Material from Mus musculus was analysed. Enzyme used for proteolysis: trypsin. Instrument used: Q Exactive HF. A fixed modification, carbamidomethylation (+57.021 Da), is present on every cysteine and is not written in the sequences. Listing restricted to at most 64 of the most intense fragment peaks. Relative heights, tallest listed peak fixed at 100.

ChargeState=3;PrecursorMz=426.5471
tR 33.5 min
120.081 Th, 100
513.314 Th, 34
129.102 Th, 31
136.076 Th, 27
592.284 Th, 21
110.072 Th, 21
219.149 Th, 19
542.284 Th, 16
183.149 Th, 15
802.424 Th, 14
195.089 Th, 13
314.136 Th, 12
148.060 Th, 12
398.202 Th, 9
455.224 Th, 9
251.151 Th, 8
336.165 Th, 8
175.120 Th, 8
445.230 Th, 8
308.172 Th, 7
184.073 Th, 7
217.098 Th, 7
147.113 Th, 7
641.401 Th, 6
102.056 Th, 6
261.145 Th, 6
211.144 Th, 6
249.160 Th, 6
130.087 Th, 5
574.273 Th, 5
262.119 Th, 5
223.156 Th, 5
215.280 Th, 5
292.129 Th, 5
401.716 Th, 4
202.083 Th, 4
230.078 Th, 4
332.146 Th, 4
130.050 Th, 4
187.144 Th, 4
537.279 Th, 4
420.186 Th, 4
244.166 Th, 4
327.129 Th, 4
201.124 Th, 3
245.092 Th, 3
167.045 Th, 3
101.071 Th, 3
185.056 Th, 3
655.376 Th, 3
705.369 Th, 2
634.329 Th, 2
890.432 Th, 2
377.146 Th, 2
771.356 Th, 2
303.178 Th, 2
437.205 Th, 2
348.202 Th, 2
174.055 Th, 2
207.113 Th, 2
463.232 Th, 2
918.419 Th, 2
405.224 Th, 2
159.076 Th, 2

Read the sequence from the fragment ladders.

With m/z 426.5471 and charge 3+, the precursor has a neutral mass of 1276.619 Da.

For the y series, read from the C-terminus and start from water plus a proton (19.018):
y1 148.060: +129.042 = E
y2 261.145: +113.085 = L/I
y3 398.202: +137.057 = H
y4 455.224: +57.022 = G
y5 592.284: +137.060 = H
y6 705.369: +113.085 = L/I
y7 802.424: +97.055 = P
Gap between the last y ion and the whole peptide (MH+): 475.20 = unidentified residues

That gives {475.20}PLHGHLE; these steps do not settle the rest. Read L as L or I.

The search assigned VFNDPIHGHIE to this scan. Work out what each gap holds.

- VFND: calculated 475.207, observed 475.20
Whole peptide: calculated 1276.620 Da, measured 1276.619.

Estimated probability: 0.99
Peak assignments: 120.081 imm(F) | 592.284 y5 | 110.072 imm(H) | 219.149 a2 | 542.284 internal-PIHGH | 183.149 internal-PI-CO | 802.424 y7 | 195.089 internal-HG | 148.060 y1 | 398.202 y3 | 455.224 y4 | 251.151 internal-IH | 445.230 internal-IHGH | 308.172 internal-IHG | 102.056 imm(E) | 261.145 y2 | 211.144 internal-PI | 574.273 y5-H2O | 262.119 internal-FN | 223.156 internal-IH-CO | 401.716 y7 2+ | 202.083 internal-ND-CO | 230.078 internal-ND | 332.146 internal-HGH | 130.050 y1-H2O | 327.129 internal-NDP | 705.369 y6 | 377.146 internal-FND | 348.202 internal-PIH | 463.232 internal-DPIH | 405.224 internal-PIHG